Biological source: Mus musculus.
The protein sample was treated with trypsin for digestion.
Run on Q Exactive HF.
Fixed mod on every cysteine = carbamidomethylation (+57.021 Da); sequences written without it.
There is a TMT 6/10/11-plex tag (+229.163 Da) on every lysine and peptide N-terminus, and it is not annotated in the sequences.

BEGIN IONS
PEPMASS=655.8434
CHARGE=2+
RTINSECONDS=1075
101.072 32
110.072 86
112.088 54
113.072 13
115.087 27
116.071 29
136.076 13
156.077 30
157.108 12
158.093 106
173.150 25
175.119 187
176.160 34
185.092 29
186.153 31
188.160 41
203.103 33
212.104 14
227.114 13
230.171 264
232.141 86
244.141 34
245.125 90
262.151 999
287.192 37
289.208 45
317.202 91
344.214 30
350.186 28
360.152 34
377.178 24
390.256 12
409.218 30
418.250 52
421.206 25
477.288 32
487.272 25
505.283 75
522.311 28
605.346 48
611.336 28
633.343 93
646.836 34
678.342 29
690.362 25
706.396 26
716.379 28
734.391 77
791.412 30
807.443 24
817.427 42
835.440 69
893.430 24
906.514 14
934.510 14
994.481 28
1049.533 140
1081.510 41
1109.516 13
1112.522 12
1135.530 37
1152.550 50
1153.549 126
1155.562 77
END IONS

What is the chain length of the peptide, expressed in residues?
Its length is 10 residues.

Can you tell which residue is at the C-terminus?
That is arginine (R).

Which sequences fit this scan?
STSQTTVDSR [99%]

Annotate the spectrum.
175.119 y1 | 262.151 y2 | 377.178 y3 | 678.342 y6 | 893.430 y8 | 994.481 y9 | 317.202 b1 | 418.250 b2 | 505.283 b3 | 633.343 b4 | 734.391 b5 | 835.440 b6 | 934.510 b7 | 1049.533 b8 | 157.108 y1-H2O | 158.093 y1-NH3 | 244.141 y2-H2O | 245.125 y2-NH3 | 360.152 y3-NH3 | 487.272 b3-H2O | 716.379 b5-H2O | 817.427 b6-H2O | 289.208 a1 | 390.256 a2 | 477.288 a3 | 605.346 a4 | 706.396 a5 | 807.443 a6 | 906.514 a7 | 646.836 parent-H2O^2+ | 185.092 int TT-H2O | 203.103 int TT | 101.072 imm. Q | 112.088 imm. R-NH3 | 230.171 cleaved tag